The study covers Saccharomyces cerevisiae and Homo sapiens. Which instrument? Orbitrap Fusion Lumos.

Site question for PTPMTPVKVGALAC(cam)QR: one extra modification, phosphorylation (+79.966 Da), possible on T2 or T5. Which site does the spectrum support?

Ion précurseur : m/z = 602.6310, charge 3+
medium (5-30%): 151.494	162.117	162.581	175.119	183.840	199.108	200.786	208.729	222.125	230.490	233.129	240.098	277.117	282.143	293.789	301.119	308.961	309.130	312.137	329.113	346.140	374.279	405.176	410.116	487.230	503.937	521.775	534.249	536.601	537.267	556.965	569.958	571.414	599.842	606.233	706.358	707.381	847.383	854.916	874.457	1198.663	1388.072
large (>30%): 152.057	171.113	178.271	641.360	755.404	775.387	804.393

b2 at 199.108 and y14^2+ at 804.393 will fit T5 but will not fit T2. The modified residue is T5: PTPMT(ph)PVKVGALAC(cam)QR.

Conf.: very high
Marked peaks:
171.113 → a2
175.119 → y1
199.108 → b2
410.116 → int. PMT(ph)
534.249 → y4
536.601 → y14^3+
599.842 → y11^2+
606.233 → int. PMT(ph)PV
641.360 → y12-H3PO4^2+
706.358 → b7-H3PO4
755.404 → y14-H3PO4^2+
775.387 → y7
804.393 → y14^2+
854.916 → y15^2+
874.457 → y8
1198.663 → y11